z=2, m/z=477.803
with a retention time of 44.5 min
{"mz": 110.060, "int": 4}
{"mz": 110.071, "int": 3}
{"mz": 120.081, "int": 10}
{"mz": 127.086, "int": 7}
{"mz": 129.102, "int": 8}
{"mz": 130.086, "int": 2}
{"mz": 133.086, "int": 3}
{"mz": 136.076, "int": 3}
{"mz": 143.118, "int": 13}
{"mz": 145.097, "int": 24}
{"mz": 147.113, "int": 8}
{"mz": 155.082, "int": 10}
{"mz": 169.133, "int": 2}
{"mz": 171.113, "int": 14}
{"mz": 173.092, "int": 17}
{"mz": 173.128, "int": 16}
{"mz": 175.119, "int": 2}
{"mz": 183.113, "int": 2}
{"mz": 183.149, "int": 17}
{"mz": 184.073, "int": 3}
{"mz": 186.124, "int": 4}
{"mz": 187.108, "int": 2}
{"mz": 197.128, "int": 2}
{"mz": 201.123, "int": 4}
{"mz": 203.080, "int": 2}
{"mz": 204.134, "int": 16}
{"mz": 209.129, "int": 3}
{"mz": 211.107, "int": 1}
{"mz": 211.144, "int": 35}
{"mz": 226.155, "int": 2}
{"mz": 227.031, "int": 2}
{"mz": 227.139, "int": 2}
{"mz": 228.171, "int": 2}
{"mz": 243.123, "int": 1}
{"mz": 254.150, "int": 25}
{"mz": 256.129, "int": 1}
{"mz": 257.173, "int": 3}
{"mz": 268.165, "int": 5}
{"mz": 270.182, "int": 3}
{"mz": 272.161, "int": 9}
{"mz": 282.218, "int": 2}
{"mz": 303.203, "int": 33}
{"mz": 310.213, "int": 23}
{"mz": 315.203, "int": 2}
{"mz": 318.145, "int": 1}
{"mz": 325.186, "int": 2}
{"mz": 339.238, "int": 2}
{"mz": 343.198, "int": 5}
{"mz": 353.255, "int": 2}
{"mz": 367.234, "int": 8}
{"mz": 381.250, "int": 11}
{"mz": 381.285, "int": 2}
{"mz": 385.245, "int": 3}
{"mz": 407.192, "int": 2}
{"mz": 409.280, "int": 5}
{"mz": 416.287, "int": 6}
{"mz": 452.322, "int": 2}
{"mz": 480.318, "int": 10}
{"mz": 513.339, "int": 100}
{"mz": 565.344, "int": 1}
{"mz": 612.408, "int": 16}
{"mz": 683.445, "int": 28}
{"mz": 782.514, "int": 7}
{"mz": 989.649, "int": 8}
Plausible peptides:
  ATVAVPLVGK: 0.99
PTMs: none
Chemical formula: C44H79N11O12
Monoisotopic mass: 953.5910 Da
Cleavages seen: 8 of 9
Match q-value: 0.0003
Protein: Derlin-1 (DERL1, Q9BUN8)
Protein's organism: Homo sapiens
Observed mass: 953.591 Da
Order not shown by the fragments: A1-T2
Fragment matches:
y1-H2O	129.102
y1-NH3	130.086
VA-CO internal	143.118
a2	145.097
y1	147.113
b2-H2O	155.082
VP-CO internal	169.133
VA internal	171.113
b2	173.092
TV-CO internal	173.128
TV-H2O internal	183.113
PL-CO internal	183.149
y2-H2O	186.124
y2-NH3	187.108
VP internal	197.128
TV internal	201.123
y2	204.134
PL internal	211.144
b3-H2O	254.150
y5++	257.173
AVP internal	268.165
VAV internal	270.182
b3	272.161
y3	303.203
VPL internal	310.213
a4	315.203
b4-H2O	325.186
b4	343.198
VAVP internal	367.234
AVPL internal	381.250
VPLV internal	409.280
y4	416.287
y5	513.339
y6	612.408
y7	683.445
y8	782.514

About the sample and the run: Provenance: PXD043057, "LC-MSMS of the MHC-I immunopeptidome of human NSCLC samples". In terms of species, the sample is from Homo sapiens. Conditions of this sample: material: lung tumor tissue; clinical group: non-small cell lung carcinoma; extract: MHC class I immunoprecipitation (W6/32), eluted peptides. Digestion enzyme: none used. Measurements were performed with orbitrap as the instrument.